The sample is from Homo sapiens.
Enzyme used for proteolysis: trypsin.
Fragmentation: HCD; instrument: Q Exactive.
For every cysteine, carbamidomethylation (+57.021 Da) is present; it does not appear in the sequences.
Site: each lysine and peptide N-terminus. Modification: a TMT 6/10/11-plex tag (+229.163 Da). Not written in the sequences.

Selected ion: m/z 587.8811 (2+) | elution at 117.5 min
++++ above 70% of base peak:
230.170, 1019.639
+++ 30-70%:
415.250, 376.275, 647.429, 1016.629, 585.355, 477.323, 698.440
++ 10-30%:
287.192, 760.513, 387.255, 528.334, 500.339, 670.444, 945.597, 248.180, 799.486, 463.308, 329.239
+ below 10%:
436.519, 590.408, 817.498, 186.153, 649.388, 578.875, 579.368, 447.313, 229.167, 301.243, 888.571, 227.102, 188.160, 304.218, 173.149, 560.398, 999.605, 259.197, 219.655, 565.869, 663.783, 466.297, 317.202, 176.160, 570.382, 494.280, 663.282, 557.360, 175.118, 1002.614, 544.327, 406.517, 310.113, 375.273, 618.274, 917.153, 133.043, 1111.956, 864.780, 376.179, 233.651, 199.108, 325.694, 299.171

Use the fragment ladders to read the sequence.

With m/z 587.8811 and charge 2+, the precursor has a neutral mass of 1173.748 Da.

y ions: C-terminus first, starting mass water plus a proton (19.018):
y1 376.275: +357.257 = K(+229.16)
y2 477.323: +101.048 = T
y3 590.408: +113.085 = L/I
y4 647.429: +57.021 = G
y5 760.513: +113.084 = L/I
y6 888.571: +128.058 = Q
From the end of the y ladder to the whole peptide (MH+): 286.18 = G with the terminal +229.16

In the b series, reading runs from the N-terminus and begins at a proton (1.007):
b1 287.192: +286.185 = G with the terminal +229.16
b2 415.250: +128.058 = Q
b3 528.334: +113.084 = L/I
b4 585.355: +57.021 = G
b5 698.440: +113.085 = L/I
b6 799.486: +101.046 = T
What remains between the final b ion and the whole peptide (MH+, less water)? 357.26 = K(+229.16)

Matched to GQLGITK, 1173.749 Da calc. The steps do not tell L from I, so the letters chosen there are not shown by the ladders.

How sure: 0.99
Peak annotations: tag ion 230.170; b2 415.250; y1 376.275; y4 647.429; b4 585.355; y2 477.323; b5 698.440; b1 287.192; y5 760.513; a2 387.255; b3 528.334; a3 500.339; a5 670.444; b6 799.486; y3 590.408; prec-H2O 2+ 578.875; prec-NH3 2+ 579.368; y6 888.571; a1 259.197; a4 557.360; int QLG 299.171